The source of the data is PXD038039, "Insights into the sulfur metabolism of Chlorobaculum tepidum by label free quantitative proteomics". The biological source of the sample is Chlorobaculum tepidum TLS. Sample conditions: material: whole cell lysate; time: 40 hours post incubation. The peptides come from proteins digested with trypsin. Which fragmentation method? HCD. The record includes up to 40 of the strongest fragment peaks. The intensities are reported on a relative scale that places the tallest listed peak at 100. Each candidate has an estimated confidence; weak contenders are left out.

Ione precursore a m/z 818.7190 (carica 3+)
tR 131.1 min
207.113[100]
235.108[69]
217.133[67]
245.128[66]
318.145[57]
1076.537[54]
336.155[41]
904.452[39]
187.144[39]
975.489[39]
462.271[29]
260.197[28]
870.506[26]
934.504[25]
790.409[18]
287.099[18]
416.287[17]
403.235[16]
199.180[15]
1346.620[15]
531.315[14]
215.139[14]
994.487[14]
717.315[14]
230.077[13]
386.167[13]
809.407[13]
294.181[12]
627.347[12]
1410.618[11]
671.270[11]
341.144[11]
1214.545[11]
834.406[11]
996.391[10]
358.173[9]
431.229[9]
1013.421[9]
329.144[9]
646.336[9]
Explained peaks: y2 (260.197) | y4 (416.287) | y6 (627.347) | y7 (790.409) | y8 (904.452) | y9 (975.489) | y10 (1076.537) | b2 (235.108) | b3 (336.155) | b8 (834.406) | b3-H2O (318.145) | b4-H2O (431.229) | b7-H2O (717.315) | a2 (207.113) | int. TI-CO (187.144) | int. TI (215.139) | int. DN (230.077) | int. GDN (287.099) | int. DNV (329.144) | int. GDNV (386.167)
Peptide: SFTIGDNVDSDNITANYD(-18.01)NGVLK, probability 40%